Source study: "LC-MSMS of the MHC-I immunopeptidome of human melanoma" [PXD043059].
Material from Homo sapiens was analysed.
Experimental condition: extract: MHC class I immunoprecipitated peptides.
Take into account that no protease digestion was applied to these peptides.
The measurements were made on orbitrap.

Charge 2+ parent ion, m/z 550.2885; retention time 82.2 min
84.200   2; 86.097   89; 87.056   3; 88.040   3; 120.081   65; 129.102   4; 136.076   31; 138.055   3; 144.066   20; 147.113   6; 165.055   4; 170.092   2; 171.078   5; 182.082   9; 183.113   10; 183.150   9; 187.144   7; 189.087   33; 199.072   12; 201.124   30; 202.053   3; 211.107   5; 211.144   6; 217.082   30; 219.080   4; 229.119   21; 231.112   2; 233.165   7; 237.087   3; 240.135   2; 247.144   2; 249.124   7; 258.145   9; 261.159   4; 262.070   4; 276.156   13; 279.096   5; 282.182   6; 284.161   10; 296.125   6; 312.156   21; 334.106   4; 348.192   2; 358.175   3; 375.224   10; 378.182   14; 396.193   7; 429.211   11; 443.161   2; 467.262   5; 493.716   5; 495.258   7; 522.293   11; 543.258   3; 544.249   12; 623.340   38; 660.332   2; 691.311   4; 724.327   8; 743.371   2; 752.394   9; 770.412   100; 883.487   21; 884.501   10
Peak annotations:
* 147.113 = y1
* 276.156 = y2
* 375.224 = y3
* 522.293 = y4
* 623.340 = y5
* 770.412 = y6
* 883.487 = y7
* 217.082 = b2
* 129.102 = y1-H2O
* 258.145 = y2-H2O
* 752.394 = y6-H2O
* 199.072 = b2-H2O
* 312.156 = b3-H2O
* 88.040 = a1
* 189.087 = a2
* 201.124 = VE-CO internal
* 211.107 = VE-H2O internal
* 229.119 = VE internal
* 231.112 = FT-H2O internal
* 233.165 = IF-CO internal
* 247.144 = FV internal
* 249.124 = FT internal
* 261.159 = IF internal
* 348.192 = TFV internal
* 378.182 = FTF-H2O internal
* 396.193 = FTF internal
* 495.258 = FTFV internal
* 86.097 = imm L/I
* 120.081 = imm F
ID: DTIFTFVEK (firm, 99%)
Precursor error: +2.5 ppm
Explained intensity: 72%
Backbone bonds with an ion: 7 of 8
Source protein: THO complex subunit 1 (THOC1, Q96FV9)
Organism: Homo sapiens
Neutral mass: 1098.562 Da
Residues the ladder does not order: D1-T2